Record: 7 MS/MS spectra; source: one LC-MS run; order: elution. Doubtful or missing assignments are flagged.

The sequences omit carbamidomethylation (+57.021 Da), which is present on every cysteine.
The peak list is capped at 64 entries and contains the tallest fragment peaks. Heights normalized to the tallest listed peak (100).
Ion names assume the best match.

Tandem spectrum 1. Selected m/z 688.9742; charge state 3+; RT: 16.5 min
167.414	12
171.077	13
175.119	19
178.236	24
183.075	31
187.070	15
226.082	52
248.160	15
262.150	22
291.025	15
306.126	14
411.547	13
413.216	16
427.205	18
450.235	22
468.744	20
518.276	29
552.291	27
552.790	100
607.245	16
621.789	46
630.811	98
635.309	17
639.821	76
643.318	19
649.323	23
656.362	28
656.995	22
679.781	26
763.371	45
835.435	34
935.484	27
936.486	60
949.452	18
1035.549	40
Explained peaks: y1 = 175.119, y2 = 262.150, y4 = 450.235, y6 = 649.323, y7 = 763.371, y9 = 949.452
Ranked matches: {"EDSKTSTS[+79.9663]VTSVNQASTSR": "20%", "EDS[+79.9663]KTSTSVTSVNQASTSR": "20%", "EDSKTS[+79.9663]TSVTSVNQASTSR": "15%", "EDSKTSTSVT[+79.9663]SVNQASTSR": "10%"}
Localization is not certain.
Measured neutral mass: 2063.901 Da

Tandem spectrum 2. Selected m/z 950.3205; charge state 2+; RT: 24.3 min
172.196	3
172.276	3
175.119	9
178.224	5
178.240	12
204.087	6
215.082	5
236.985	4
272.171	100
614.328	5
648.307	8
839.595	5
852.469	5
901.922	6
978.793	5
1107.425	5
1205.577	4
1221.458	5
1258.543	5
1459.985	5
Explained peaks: y1 = 175.119, y2 = 272.171, y5 = 648.307, y9-H3PO4 = 1107.425, y10-H3PO4 = 1221.458, b2-H2O = 215.082
Ranked matches: {"MTSCTNDS[+79.9663]CDFNDPR": "85%"}
Formula: C69H107N22O33PS3
Intensity explained: 65%
Bond coverage: 3 of 14
Measured neutral mass: 1898.626 Da

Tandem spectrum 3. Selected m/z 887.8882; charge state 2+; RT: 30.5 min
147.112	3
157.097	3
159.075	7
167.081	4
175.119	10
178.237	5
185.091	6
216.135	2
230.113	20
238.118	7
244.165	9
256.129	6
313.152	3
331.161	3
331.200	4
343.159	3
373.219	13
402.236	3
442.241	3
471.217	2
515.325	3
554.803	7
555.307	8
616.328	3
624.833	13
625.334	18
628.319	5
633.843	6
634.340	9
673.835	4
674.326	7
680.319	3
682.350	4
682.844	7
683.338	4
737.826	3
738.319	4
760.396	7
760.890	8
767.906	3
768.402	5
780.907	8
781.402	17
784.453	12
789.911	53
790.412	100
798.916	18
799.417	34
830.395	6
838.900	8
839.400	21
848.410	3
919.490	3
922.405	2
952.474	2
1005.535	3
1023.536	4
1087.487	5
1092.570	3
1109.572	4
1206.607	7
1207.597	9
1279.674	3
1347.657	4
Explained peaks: y1 = 147.112, y2 = 244.165, y3 = 331.200, y4 = 402.236, y5 = 515.325, y8 = 784.453, y14²⁺ = 737.826, b2 = 159.075, b3 = 230.113, p-H3PO4²⁺ = 838.900
Ranked matches: {"SAAAPS[+79.9663]ASST[+79.9663]PTAIASPK": "25%", "SAAAPSAS[+79.9663]ST[+79.9663]PTAIASPK": "20%", "SAAAPS[+79.9663]ASS[+79.9663]TPTAIASPK": "15%", "SAAAPSASS[+79.9663]T[+79.9663]PTAIASPK": "10%"}
Localization is not certain.
Measured neutral mass: 1773.762 Da

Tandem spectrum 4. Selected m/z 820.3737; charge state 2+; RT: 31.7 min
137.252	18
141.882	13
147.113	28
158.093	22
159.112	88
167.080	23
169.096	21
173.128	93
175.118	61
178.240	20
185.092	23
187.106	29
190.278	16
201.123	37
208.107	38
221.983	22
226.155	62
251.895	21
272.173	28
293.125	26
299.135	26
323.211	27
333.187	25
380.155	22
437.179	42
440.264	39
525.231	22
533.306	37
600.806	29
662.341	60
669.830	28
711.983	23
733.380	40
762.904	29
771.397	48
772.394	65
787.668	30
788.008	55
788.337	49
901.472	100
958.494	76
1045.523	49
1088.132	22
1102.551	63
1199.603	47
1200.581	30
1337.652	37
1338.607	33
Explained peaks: y1 = 175.118, y3 = 333.187, y5 = 533.306, y6 = 662.341, y7 = 733.380, y9 = 901.472, y10 = 958.494, y11 = 1045.523, y12 = 1102.551, y13 = 1199.603, b2 = 187.106, y1-NH3 = 158.093, b2-H2O = 169.096, a2 = 159.112, internal PGSG = 299.135
Ranked matches: {"SVSS[+79.9663]PGSGPAAESLGTR": "65%", "SVS[+79.9663]SPGSGPAAESLGTR": "25%", "S[+79.9663]VSSPGSGPAAESLGTR": "5%"}
Localization is not certain.
Measured neutral mass: 1638.733 Da

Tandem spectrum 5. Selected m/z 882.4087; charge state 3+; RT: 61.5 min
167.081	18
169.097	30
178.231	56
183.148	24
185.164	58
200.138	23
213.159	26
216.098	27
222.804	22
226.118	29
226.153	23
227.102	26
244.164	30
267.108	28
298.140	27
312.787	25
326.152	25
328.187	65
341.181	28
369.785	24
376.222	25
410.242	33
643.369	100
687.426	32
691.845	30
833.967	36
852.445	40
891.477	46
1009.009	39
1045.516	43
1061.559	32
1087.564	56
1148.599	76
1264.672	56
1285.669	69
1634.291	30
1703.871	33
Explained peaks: y4 = 376.222, y11 = 1045.516, b2 = 213.159, b3 = 328.187, y2-H2O = 200.138, a2 = 185.164
Ranked matches: {"LVDVICEKM[+15.9949]S[+79.9663]ESLDTADPAVTGAK": "30%", "LVDVICEKM[+15.9949]SES[+79.9663]LDTADPAVTGAK": "25%"}
Localization is not certain.
Measured neutral mass: 2644.204 Da

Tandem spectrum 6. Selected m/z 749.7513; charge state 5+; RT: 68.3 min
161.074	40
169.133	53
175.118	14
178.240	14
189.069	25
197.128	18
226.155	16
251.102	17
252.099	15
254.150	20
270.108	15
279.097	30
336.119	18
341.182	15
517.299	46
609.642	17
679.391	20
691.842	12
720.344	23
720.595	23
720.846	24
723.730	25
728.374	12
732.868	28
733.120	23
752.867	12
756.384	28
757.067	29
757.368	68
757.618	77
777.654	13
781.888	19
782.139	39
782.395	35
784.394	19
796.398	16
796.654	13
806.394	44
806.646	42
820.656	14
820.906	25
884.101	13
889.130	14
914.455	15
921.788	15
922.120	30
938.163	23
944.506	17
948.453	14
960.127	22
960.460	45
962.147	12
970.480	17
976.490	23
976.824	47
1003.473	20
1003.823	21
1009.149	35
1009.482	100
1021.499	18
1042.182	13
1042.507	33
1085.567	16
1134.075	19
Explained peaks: y1 = 175.118, y6 = 679.391, y9²⁺ = 517.299, y17³⁺ = 609.642, y20²⁺ = 1021.499, y21²⁺ = 1085.567, y22²⁺ = 1134.075, y22³⁺ = 756.384, y25³⁺ = 884.101, y26³⁺ = 921.788, y27³⁺ = 960.127, y28³⁺ = 1009.149, y29³⁺ = 1042.182, b2 = 189.069, y15-H2O²⁺ = 820.906, a2 = 161.074, internal GPV = 254.150, internal DGP = 270.108, internal YDG = 336.119, y26³⁺ iso1 = 922.120, y27³⁺ iso1 = 960.460, y28³⁺ iso1 = 1009.482, y29³⁺ iso1 = 1042.507
Ranked matches: {"GMYDGPVFDLTTT[+79.9663]PKGGTPAGSTRGS[+79.9663]PTRPNPPVR": "20%", "GMYDGPVFDLTTT[+79.9663]PKGGT[+79.9663]PAGSTRGSPTRPNPPVR": "15%", "GMYDGPVFDLT[+79.9663]TTPKGGTPAGSTRGS[+79.9663]PTRPNPPVR": "10%", "GMYDGPVFDLT[+79.9663]TTPKGGT[+79.9663]PAGSTRGSPTRPNPPVR": "5%"}
Localization is not certain.
Measured neutral mass: 3743.720 Da

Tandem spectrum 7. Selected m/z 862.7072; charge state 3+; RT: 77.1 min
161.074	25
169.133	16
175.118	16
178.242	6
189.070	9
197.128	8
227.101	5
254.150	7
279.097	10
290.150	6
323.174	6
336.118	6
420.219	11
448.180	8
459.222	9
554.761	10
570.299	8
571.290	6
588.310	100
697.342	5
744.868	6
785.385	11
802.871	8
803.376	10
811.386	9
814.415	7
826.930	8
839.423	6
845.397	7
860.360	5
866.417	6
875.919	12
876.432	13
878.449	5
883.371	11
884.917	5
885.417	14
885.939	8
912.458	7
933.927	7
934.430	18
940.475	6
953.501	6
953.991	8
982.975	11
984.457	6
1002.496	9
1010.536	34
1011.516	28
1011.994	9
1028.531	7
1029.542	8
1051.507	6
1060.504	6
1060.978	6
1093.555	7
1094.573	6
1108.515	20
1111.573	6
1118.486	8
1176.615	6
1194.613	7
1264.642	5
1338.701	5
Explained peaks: y1 = 175.118, y4 = 420.219, y6 = 588.310, y9 = 883.371, y11 = 1108.515, y11²⁺ = 554.761, y15²⁺ = 802.871, y16²⁺ = 860.360, b2 = 189.070, y6-H2O = 570.299, y6-NH3 = 571.290, y9-H3PO4 = 785.385, y11-H3PO4 = 1010.536, y12-H3PO4 = 1111.573, y16-H3PO4²⁺ = 811.386, y17-H3PO4²⁺ = 884.917, y19-H3PO4²⁺ = 982.975, b15-H3PO4²⁺ = 803.376, a2 = 161.074, internal PV-CO = 169.133, internal PV = 197.128, internal GPV = 254.150, internal YD = 279.097, internal YDG = 336.118, internal PVFD = 459.222
Ranked matches: {"GMYDGPVFDLT[+79.9663]TTPKGGT[+79.9663]PAGSTR": "50%", "GMYDGPVFDLTTT[+79.9663]PKGGT[+79.9663]PAGSTR": "25%", "GMYDGPVFDLTT[+79.9663]TPKGGT[+79.9663]PAGSTR": "15%"}
Localization is not certain.
Measured neutral mass: 2585.100 Da

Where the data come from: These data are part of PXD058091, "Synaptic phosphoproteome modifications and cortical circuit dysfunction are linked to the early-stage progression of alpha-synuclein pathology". Sample: Mus musculus. Cortex homogenized in ammonium bicarbonate with inhibitors, acetone precipitated, reduced/alkylated (iodoethanol), barocycler trypsin digestion, C18 desalting, PolyMAC phosphopeptide enrichment; nanoLC C18 160-min gradient, Orbitrap Fusion Lumos DDA HCD. The sample: strain: C57; material: sensorimotor cortex homogenate; treatment: alpha-synuclein preformed fibrils; time: 3 months post-injection; extract: phosphopeptide enrichment (PolyMAC). Protease used: trypsin. The instrument in this experiment was Orbitrap Fusion Lumos; ions were fragmented by HCD.